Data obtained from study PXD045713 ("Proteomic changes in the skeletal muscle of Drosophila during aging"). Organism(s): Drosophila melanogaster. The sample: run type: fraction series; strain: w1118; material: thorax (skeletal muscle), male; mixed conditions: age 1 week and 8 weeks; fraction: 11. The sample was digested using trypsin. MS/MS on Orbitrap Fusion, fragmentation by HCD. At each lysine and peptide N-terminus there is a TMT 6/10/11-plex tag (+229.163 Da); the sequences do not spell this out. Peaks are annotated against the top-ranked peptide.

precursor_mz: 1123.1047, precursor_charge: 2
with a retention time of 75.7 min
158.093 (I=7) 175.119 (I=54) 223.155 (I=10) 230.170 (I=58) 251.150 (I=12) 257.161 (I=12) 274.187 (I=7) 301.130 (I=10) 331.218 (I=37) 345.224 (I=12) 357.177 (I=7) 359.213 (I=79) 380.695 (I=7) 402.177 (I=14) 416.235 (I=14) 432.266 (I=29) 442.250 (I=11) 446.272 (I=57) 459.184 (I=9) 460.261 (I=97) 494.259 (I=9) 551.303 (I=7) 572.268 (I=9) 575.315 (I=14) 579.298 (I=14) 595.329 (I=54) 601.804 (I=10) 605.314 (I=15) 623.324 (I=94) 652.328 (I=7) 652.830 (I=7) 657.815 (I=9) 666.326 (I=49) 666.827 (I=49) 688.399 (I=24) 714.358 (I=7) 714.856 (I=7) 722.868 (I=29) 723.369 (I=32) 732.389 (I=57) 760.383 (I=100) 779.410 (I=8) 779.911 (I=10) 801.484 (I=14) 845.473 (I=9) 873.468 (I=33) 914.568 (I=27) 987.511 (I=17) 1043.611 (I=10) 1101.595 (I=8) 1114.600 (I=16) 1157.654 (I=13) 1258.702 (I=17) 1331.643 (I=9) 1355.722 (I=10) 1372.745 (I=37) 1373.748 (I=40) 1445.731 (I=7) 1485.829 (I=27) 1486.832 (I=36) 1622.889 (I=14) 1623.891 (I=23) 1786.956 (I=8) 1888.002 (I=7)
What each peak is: 175.119 [y1 +R], 274.187 [y2 +V], 345.224 [y3 +A], 446.272 [y4 +T], 575.315 [y5 +E], 688.399 [y6 +L], 801.484 [y7 +I], 914.568 [y8 +L], 1043.611 [y9 +E], 1157.654 [y10 +N], 1258.702 [y11 +T], 1372.745 [y12 +N], 1485.829 [y13 +L], 1622.889 [y14 +H], 359.213 [b1 +E], 460.261 [b2 +T], 623.324 [b3 +Y], 760.383 [b4 +H], 873.468 [b5 +L], 987.511 [b6 +N], 601.804 [b8^2+ +TN], 1331.643 [b9 +E], 666.326 [b9^2+], 722.868 [b10^2+ +L], 779.410 [b11^2+ +I], 158.093 [y1-17], 257.161 [y2-17], 1355.722 [y12-17], 442.250 [b2-18], 605.314 [b3-18], 657.815 [b9-17^2+], 714.358 [b10-17^2+], 331.218 [a1], 432.266 [a2], 595.329 [a3], 732.389 [a4], 845.473 [a5], 1114.600 [parent-17^2+], 223.155 [internal HL-28], 251.150 [internal HL], 301.130 [internal YH], 357.177 [internal NEL], 402.177 [internal TYH], 459.184 [internal NTNE], 230.170 [tag ion], 666.827 [b9^2+ isotope], 714.856 [b10-17^2+ isotope], 723.369 [b10^2+ isotope], 779.911 [b11^2+ isotope], 1373.748 [y12 isotope], 1486.832 [y13 isotope], 1623.891 [y14 isotope]
Candidates, best first: {"ETYHLNTNELILETAVR": "high"}
PTMs: only the fixed ones | Theoretical neutral mass: 2244.1953 Da | Cleavages seen: 16 of 16 | Protein's organism: Drosophila melanogaster | Measured neutral mass: 2244.195 Da | Order taken from the database: none